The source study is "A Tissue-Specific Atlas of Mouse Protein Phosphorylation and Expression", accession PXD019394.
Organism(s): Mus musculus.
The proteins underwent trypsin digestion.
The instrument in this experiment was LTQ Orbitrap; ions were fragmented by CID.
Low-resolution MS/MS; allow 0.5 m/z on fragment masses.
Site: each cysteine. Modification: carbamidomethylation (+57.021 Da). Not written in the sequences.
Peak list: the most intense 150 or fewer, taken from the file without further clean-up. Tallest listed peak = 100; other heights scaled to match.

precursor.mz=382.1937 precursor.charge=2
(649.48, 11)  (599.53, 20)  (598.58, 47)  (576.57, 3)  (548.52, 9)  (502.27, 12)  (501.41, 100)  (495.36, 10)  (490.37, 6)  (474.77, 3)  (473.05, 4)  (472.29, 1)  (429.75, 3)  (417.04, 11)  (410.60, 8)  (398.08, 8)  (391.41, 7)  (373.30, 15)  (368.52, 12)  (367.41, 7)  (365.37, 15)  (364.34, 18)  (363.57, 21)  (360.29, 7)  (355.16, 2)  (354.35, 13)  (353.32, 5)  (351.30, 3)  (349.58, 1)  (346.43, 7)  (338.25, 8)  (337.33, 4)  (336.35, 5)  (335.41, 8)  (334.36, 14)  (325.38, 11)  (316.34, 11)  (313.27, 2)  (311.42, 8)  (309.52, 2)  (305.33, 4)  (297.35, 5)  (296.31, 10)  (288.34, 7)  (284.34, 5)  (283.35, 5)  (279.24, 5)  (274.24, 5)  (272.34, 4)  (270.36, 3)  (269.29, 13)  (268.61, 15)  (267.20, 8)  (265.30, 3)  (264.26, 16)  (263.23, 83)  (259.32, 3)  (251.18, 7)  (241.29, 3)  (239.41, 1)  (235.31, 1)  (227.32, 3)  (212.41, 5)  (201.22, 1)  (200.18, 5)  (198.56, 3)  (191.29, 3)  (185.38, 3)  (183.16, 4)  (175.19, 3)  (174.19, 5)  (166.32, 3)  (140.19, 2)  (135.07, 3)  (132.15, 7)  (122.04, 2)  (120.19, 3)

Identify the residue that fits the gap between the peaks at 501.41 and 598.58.
Difference 97.17, in line with proline (P) (residue mass 97.05).

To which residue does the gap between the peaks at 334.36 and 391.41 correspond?
The separation is 57.05, consistent with glycine (G) at residue mass 57.02.

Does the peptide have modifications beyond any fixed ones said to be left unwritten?
No modifications to list.

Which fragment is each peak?
501.41 [b5]; 263.23 [y2]; 598.58 [b6]; 599.53 [b6 isotope]; 334.36 [y3]; 502.27 [b5 isotope]; 316.34 [y3-18]; 391.41 [y4]; 490.37 [y5]; 274.24 [b2]; 120.19 [immonium F]; 166.32 [y1]

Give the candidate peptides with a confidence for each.
CLVGAPF
Match confidence: highly likely

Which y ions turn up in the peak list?
y1, y2, y3, y4 and y5.

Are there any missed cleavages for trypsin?
Missed sites: 0.

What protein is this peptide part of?
Myelin proteolipid protein (Plp1, P60202), residues 10 to 16.

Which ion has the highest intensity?
m/z 501.41 represents b5, namely the first 5 residues (CLVGA), charge 1+.